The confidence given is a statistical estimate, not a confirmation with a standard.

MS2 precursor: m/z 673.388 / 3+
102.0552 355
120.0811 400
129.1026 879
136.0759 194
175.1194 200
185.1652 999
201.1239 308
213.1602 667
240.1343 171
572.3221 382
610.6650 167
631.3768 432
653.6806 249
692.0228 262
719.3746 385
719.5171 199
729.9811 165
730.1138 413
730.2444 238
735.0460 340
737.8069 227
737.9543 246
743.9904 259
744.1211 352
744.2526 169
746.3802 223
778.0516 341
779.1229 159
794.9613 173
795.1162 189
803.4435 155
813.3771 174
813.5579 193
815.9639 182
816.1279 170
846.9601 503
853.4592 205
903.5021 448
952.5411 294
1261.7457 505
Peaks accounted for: {"y1 +R": 175.1194, "y7": 952.5411, "y10 +PLV": 1261.7457, "y10++": 631.3768, "y13++ +ENT": 803.4435, "y14++ +S": 846.9601, "y15++ +L": 903.5021, "b2 +LV": 213.1602, "a2": 185.1652, "Imm-E": 102.0552, "Imm-F": 120.0811}
Peptide call: LVLSENTPLVVQFQKFR (prob. 0.90)
Modified residues: none
Chemical formula: C94H152N24O25
Monoisotopic mass: 2017.1360 Da
Bonds covered: 6 of 16
Measured neutral mass: 2017.142 Da

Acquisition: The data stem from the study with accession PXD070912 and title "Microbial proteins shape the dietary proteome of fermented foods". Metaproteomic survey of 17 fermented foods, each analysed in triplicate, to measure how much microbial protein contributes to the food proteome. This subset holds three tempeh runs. Recorded for this sample: material: tempeh; extract: SDS lysate, S-Trap tryptic peptides. Cleavage enzyme: trypsin. Tandem mass spectra were obtained on Orbitrap Exploris 480 by means of HCD fragmentation.